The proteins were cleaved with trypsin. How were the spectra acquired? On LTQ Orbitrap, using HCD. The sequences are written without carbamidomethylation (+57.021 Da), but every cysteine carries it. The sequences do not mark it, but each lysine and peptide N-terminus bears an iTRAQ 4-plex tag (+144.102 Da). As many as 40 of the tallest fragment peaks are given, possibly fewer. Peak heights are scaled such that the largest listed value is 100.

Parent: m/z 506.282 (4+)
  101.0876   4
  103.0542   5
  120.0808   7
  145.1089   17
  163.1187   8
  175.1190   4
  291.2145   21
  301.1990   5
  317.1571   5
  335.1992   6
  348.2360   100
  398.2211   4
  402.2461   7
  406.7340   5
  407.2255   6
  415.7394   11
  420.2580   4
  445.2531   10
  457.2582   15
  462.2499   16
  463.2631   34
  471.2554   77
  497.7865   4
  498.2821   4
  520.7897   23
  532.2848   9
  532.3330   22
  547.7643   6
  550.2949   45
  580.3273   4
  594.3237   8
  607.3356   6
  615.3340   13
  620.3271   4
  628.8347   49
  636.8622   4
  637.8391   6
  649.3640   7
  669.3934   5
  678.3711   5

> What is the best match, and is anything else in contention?
KDHSGQVFSVVSN[Deamidated]GK
Assignment confidence: 0.99

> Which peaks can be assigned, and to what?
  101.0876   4 ?
  103.0542   5 ?
  120.0808   7 immonium F
  145.1089   17 intact tag
  163.1187   8 ?
  175.1190   4 ?
  291.2145   21 y1
  301.1990   5 ?
  317.1571   5 ?
  335.1992   6 b3 2+
  348.2360   100 y2
  398.2211   4 b5-H2O 2+
  402.2461   7 ?
  406.7340   5 ?
  407.2255   6 b5 2+
  415.7394   11 ?
  420.2580   4 ?
  445.2531   10 y3-H2O
  457.2582   15 ?
  462.2499   16 b6-H2O 2+
  463.2631   34 y3
  471.2554   77 b6 2+
  497.7865   4 ?
  498.2821   4 ?
  520.7897   23 b7 2+
  532.2848   9 y4-H2O
  532.3330   22 b2
  547.7643   6 ?
  550.2949   45 y4
  580.3273   4 ?
  594.3237   8 b8 2+
  607.3356   6 ?
  615.3340   13 ?
  620.3271   4 ?
  628.8347   49 b9-H2O 2+
  636.8622   4 ?
  637.8391   6 b9 2+
  649.3640   7 y5
  669.3934   5 b3
  678.3711   5 b10-H2O 2+

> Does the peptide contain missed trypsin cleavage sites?
missed=1; after K1.

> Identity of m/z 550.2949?
The ion at m/z 550.2949 is y4, corresponding to the last 4 residues (SNGK), charge 1+.

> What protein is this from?
Thrombospondin-1 (THBS1, P07996), residues 110 to 124.